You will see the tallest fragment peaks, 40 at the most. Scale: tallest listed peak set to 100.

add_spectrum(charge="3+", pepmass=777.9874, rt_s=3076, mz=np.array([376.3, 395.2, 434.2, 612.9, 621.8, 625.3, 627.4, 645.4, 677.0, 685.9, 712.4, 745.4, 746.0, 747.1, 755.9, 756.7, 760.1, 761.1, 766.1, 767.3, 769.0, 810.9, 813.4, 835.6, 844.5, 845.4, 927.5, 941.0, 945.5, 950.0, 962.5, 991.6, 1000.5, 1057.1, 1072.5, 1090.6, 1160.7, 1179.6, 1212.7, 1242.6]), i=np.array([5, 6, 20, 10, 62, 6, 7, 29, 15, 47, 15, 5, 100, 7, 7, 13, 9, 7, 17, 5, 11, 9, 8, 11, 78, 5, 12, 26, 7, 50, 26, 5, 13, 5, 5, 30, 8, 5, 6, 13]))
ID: NSMTPNPGYQPSMNTSDM(+15.99)MGR, toss-up or NSMTPNPGYQPSMNTSDMM(+15.99)GR, toss-up
Same sequence; the site is what is uncertain.
Protein's organism: Homo sapiens
Neutral mass: 2330.940 Da
Ion assignments (first sequence): b4 434.2, y11-H2O++ 612.9, y11++ 621.8, y5 625.3, b6-H2O 627.4, b6 645.4, y12-H2O++ 677.0, y12++ 685.9, y6 712.4, y13++ 767.3, b15++ 810.9, y7 813.4, y15-H2O++ 835.6, y15++ 844.5, y8 927.5, y17-H2O++ 941.0, b9-NH3 945.5, y17++ 950.0, b9 962.5, y18-H2O++ 991.6, y18++ 1000.5, y19-H2O++ 1057.1, b10-H2O 1072.5, b10 1090.6, y11 1242.6

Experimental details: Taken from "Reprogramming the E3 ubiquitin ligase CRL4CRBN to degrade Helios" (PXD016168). The sample material stems from Homo sapiens. The study develops small-molecule molecular glues that reprogram the CRL4-CRBN E3 ligase to degrade the Treg transcription factor Helios. Global proteomics in Jurkat cells treated with DMSO (triplicate) or 1 µM of compound ALV1 or ALV2 for 4 hours assesses degradation selectivity, with all conditions multiplexed in one TMT 11-plex pool analysed as 24 fractions. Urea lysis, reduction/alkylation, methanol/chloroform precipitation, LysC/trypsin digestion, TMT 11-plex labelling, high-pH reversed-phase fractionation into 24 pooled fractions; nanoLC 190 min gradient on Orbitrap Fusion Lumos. Conditions of this sample: run type: fraction series; strain: Jurkat; material: cells; health: T-cell acute lymphoblastic leukemia cell line; time: 4 hours; tmt channels: vehicle (DMSO) x3, ALV1 1 µM, ALV2 1 µM; fraction: 13. Proteins were digested with trypsin. Mass spectrometer Orbitrap Fusion Lumos, fragmentation CID. Fragment masses are of low resolution, good to about 0.5 m/z.